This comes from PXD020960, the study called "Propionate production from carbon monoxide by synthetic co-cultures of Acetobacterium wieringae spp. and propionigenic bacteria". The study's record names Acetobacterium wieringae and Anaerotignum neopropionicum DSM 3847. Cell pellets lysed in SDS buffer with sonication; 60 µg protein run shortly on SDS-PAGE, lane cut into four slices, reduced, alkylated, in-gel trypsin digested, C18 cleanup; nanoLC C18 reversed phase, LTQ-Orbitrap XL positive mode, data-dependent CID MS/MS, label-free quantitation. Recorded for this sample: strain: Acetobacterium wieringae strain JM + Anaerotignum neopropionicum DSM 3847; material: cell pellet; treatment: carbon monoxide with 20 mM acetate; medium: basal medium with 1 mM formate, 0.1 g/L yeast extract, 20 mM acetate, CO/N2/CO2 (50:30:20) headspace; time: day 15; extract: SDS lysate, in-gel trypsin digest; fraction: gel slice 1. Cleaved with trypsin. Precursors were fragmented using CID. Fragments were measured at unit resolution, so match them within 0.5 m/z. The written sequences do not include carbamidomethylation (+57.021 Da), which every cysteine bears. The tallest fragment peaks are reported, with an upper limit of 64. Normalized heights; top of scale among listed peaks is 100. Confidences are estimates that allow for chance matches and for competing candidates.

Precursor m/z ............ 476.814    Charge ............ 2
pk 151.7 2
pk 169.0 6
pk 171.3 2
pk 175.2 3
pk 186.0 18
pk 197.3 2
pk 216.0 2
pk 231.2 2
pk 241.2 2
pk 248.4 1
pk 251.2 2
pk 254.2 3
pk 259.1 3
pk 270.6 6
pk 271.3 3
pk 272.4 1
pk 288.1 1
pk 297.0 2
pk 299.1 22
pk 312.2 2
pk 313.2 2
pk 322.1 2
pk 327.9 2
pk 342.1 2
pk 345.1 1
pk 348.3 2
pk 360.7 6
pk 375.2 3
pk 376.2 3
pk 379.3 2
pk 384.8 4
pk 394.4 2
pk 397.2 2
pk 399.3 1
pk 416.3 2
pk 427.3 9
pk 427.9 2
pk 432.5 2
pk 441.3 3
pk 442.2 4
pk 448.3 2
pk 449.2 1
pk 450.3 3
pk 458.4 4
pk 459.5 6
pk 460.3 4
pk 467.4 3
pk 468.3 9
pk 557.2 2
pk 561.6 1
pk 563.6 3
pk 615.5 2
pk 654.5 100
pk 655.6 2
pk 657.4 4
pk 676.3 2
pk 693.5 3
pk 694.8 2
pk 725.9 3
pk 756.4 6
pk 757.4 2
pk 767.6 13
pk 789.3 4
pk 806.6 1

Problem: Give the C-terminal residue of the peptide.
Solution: Lysine (K)

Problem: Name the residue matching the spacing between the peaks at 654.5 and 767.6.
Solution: Gap of 113.1 observed, consistent with residue mass 113.1 for leucine or isoleucine (L/I).

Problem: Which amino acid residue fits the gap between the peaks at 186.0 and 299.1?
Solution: A residue mass of 113.1, that of leucine or isoleucine (L/I), matches the observed gap of 113.1.

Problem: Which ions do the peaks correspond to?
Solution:
- y6, 654.5
- y7, 767.6
- b2, 186.0
- b3, 299.1
- b5, 467.4
- b7, 693.5
- b2-NH3, 169.0
- b4-NH3, 379.3
- b5-NH3, 450.3
- a3, 271.3
- y6 iso1, 655.6

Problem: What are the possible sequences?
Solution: ANIPAIILK (99%)